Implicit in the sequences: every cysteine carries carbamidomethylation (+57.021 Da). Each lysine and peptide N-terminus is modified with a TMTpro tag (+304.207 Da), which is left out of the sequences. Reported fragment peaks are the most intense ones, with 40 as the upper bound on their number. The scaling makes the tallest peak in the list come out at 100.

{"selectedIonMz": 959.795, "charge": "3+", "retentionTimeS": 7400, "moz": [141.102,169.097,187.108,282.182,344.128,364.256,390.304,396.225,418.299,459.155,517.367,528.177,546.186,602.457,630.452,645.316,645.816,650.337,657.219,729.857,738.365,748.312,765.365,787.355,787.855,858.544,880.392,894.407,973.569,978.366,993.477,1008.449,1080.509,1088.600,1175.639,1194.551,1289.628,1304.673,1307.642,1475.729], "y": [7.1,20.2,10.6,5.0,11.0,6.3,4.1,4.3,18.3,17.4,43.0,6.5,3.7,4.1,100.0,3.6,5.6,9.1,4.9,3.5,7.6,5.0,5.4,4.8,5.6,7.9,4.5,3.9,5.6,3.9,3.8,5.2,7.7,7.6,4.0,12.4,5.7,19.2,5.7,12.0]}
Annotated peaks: 169.097 -> y2-H2O | 187.108 -> y2 | 282.182 -> internal PAL | 344.128 -> internal PMD | 390.304 -> a1 | 396.225 -> internal PALN | 418.299 -> b1 | 459.155 -> internal PMDD | 517.367 -> b2 | 546.186 -> internal PMDDS | 602.457 -> a3 | 630.452 -> b3 | 650.337 -> y6-H3PO4 | 738.365 -> y14-H3PO4²⁺ | 748.312 -> y6 | 765.365 -> y7-H3PO4 | 787.355 -> y14²⁺ | 787.855 -> y14²⁺ isotope | 858.544 -> b5 | 880.392 -> y8-H3PO4 | 973.569 -> b6 | 978.366 -> y8 | 993.477 -> y9-H3PO4 | 1080.509 -> y10-H3PO4 | 1088.600 -> b7 | 1175.639 -> b8 | 1194.551 -> y11-H3PO4 | 1304.673 -> b9 | 1307.642 -> y12-H3PO4 | 1475.729 -> y14-H3PO4
What it could be:
1) LVLPMDDSEPALNSLDDTRHS[Phospho]PA 90%
2) LVLPMDDSEPALNSLDDT[Phospho]RHSPA 5%
The peaks do not settle the modification site.
Modified residues: phosphorylation on S21
Chemical formula: C113[13C]7H195N30[15N]2O45PS
Backbone bonds with an ion: 11 of 22
Organism: Mus musculus
Stretches of unproven order: P4-M5, P10-L15, T18-S21, P22-A23

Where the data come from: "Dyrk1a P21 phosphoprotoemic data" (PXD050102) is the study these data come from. Species sampled: Mus musculus. Protease used: trypsin. Acquisition: HCD on Orbitrap Fusion.